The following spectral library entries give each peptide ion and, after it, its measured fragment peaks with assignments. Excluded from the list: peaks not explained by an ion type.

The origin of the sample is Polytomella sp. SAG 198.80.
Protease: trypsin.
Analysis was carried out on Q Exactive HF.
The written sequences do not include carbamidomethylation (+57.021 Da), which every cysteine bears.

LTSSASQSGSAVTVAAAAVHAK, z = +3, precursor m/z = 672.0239
```text
110.071[83] (imm H)
129.102[54] (y1-H2O)
187.144[52] (a2)
215.139[56] (b2)
284.160[43] (b3-H2O)
355.208[247] (y3)
454.276[84] (y4)
525.312[100] (y5)
596.357[298] (y6)
667.387[521] (y7)
721.392[52] (y8-NH3)
738.425[959] (y8)
837.492[499] (y9)
938.543[1000] (y10)
977.446[81] (b11)
1037.603[283] (y11)
1108.646[127] (y12)
1339.730[375] (y15)
```
Est. probability: 99%

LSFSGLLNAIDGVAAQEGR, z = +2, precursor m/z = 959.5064
```text
120.081[17] (imm F)
175.119[12] (y1)
228.135[12] (internal LN)
232.139[20] (y2)
330.180[12] (b3-H2O)
341.217[56] (internal LLN)
371.229[14] (internal SGLL)
464.250[17] (a5)
472.210[16] (y4-NH3)
474.231[63] (b5-H2O)
489.239[21] (y4)
492.247[27] (b5)
543.254[14] (y5-NH3)
560.280[84] (y5)
577.334[36] (a6)
587.312[48] (b6-H2O)
605.329[24] (b6)
631.311[180] (y6)
787.403[567] (y8)
902.432[463] (y9)
1015.514[554] (y10)
1086.551[457] (y11)
1182.566[116] (y12-H2O)
1200.589[1000] (y12)
1313.678[718] (y13)
1483.777[320] (y15)
```
Est. probability: 99%

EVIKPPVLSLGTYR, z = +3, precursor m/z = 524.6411
```text
136.075[36] (imm Y)
201.122[98] (a2)
294.180[53] (internal PPV)
321.153[56] (y2-NH3)
407.262[58] (internal PPVL)
422.274[46] (internal KPPV)
439.226[32] (y3)
478.235[61] (y4-H2O)
494.291[66] (y9-H2O²⁺)
496.248[664] (y4)
549.337[218] (b5-H2O)
551.814[159] (y10²⁺)
609.331[386] (y5)
646.389[83] (b6-H2O)
678.360[36] (y6-H2O)
696.363[1000] (y6)
745.455[352] (b7-H2O)
763.461[65] (b7)
809.444[470] (y7)
858.530[68] (b8-H2O)
1005.569[150] (y9)
1102.624[143] (y10)
```
Est. probability: 99%

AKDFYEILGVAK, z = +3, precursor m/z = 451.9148
```text
120.080[239] (imm F)
129.102[298] (y1-H2O)
130.086[122] (y1-NH3)
136.075[238] (imm Y)
147.112[225] (y1)
200.138[100] (b2)
201.122[103] (y2-NH3)
218.150[406] (y2)
270.180[97] (internal LGV)
315.164[84] (b3)
317.218[71] (y3)
374.237[1000] (y4)
487.321[875] (y5)
555.207[195] (internal DFYE)
600.405[258] (y6)
754.336[825] (b6)
```
Est. probability: 99%